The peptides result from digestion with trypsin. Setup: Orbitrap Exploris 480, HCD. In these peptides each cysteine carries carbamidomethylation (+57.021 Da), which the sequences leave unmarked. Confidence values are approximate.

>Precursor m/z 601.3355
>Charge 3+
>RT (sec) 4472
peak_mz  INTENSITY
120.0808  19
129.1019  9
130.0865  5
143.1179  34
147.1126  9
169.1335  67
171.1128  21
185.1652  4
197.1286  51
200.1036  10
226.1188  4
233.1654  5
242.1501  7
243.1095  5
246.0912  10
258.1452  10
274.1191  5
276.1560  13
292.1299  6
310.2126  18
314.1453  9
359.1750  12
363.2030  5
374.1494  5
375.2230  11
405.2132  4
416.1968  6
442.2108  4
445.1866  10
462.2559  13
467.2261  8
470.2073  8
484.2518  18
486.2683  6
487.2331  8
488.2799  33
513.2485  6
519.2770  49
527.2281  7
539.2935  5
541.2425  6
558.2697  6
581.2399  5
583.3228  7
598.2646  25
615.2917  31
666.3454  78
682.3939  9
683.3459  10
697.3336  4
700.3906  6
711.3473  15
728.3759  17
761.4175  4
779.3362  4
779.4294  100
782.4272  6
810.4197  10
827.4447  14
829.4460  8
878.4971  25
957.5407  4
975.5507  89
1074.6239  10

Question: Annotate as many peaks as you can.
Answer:
y1 147.1126
y2 276.1560
y3 375.2230
y4 462.2559
y5 519.2770
y6 666.3454
y7 779.4294
y8 878.4971
y9 975.5507
y9 2+ 488.2799
y10 1074.6239
b2 171.1128
b3 242.1501
b5 484.2518
b6 615.2917
b7 728.3759
b8 827.4447
y1-H2O 129.1019
y1-NH3 130.0865
y2-H2O 258.1452
y7-H2O 761.4175
y9-H2O 957.5407
b5-NH3 467.2261
b6-NH3 598.2646
b7-NH3 711.3473
b8-NH3 810.4197
a2 143.1179
internal VP-CO 169.1335
internal VP 197.1286
internal AQ 200.1036
internal QN 243.1095
internal NM 246.0912
internal FGS-H2O 274.1191
internal FGS 292.1299
internal IVP 310.2126
internal AQN 314.1453
internal NMI 359.1750
internal QNM 374.1494
internal LFGS 405.2132
internal AQNM 445.1866
internal QNMI 487.2331
Imm-F 120.0808

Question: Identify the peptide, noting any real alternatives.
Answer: GLAQNMIVPVLFGSVEK, very strong, 99%

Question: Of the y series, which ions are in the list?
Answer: y1, y2, y3, y4, y5, y6, y7, y8, y9 and y10.